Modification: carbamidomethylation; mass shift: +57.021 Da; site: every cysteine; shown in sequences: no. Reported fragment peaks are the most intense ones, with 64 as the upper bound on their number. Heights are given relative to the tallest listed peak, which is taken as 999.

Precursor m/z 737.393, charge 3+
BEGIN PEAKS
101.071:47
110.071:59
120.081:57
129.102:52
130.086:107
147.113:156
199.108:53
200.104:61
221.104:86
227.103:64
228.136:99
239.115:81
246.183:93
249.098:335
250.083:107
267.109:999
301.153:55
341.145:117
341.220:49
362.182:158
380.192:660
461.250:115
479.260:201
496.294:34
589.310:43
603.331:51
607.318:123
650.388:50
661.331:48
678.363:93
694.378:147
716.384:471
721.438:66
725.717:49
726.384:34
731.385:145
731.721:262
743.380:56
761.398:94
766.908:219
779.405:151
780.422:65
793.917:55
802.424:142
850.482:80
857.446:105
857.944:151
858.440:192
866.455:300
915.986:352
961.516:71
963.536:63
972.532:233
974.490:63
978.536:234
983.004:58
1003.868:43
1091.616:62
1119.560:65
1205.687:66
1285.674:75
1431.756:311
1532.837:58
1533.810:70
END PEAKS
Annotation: 101.071: imm(Q), 110.071: imm(H), 120.081: imm(F), 129.102: y1-H2O, 130.086: y1-NH3, 147.113: y1, 199.108: TP internal, 200.104: QA internal, 227.103: PE internal, 228.136: VQ internal, 239.115: a2, 246.183: y2, 249.098: b2-H2O, 267.109: b2, 301.153: QAT internal, 341.145: PEN internal, 341.220: LVQ internal, 362.182: b3-H2O, 380.192: b3, 461.250: b4-H2O, 479.260: b4, 589.310: b5-H2O, 603.331: y10 2+, 607.318: b5, 650.388: y5, 661.331: b6-NH3, 678.363: b6, 694.378: y18 3+, 716.384: y12 2+, 721.438: y6, 731.385: prec-H2O 3+, 731.721: prec-NH3 3+, 761.398: b7-H2O, 766.908: y13 2+, 779.405: b7, 793.917: y14-NH3 2+, 802.424: y14 2+, 850.482: y7, 857.446: y15-H2O 2+, 857.944: y15-NH3 2+, 858.440: b8-H2O, 866.455: y15 2+, 915.986: y16 2+, 961.516: y8-NH3, 963.536: y17-H2O 2+, 972.532: y17 2+, 974.490: b17-NH3 2+, 978.536: y8, 983.004: b17 2+, 1091.616: y9, 1119.560: b10, 1431.756: y12
Possible peptides:
- EHLVQATPENLQEARTFVK (near certain)
Mods: none
Calculated monoisotopic mass: 2209.1491 Da
Explained intensity: 92%
Bond coverage: 15 of 18
Species: Homo sapiens
Precursor neutral mass: 2209.157 Da

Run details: Source organism: Homo sapiens. Peptides were generated by digestion with trypsin. Fragmentation: HCD.